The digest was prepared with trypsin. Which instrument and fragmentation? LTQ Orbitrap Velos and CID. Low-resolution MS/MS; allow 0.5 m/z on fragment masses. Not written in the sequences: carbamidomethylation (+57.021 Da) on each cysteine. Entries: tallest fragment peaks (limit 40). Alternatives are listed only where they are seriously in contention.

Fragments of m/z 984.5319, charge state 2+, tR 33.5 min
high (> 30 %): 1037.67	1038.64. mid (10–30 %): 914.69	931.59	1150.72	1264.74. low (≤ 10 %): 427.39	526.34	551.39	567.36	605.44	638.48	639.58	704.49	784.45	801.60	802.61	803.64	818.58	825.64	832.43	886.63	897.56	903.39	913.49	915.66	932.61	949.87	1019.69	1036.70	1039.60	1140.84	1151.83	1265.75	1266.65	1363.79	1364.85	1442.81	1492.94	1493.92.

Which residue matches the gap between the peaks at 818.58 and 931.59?
Subtraction gives 113.01, which matches the residue mass of leucine or isoleucine (L/I) (113.08).

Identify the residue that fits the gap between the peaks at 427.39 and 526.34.
The peaks are 98.95 apart, matching valine (V) with residue mass 99.07.

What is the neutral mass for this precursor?
Neutral mass = 2 × (m/z − 1.00728) = 1967.049 Da.

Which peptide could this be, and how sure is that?
YLAQEVNIPDWIVELR(+10.01) (prob. 99%)

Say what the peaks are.
1037.67,y8
1038.64,y8 13C
931.59,b8
1264.74,y10
914.69,b8-NH3
1150.72,y9
1265.75,y10 13C
1363.79,y11
932.61,b8 13C
825.64,y6
1151.83,y9 13C
801.60,b7-NH3
1364.85,y11 13C
1492.94,y12
1442.81,b12
818.58,b7
915.66,b8-NH3 13C
427.39,y3
704.49,b6
526.34,y4
639.58,y5
913.49,b8-H2O
1493.92,y12 13C
802.61,b7-NH3 13C
605.44,b5
1019.69,y8-H2O

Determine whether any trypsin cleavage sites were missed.
Zero.

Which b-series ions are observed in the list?
b5, b6, b7, b8 and b12.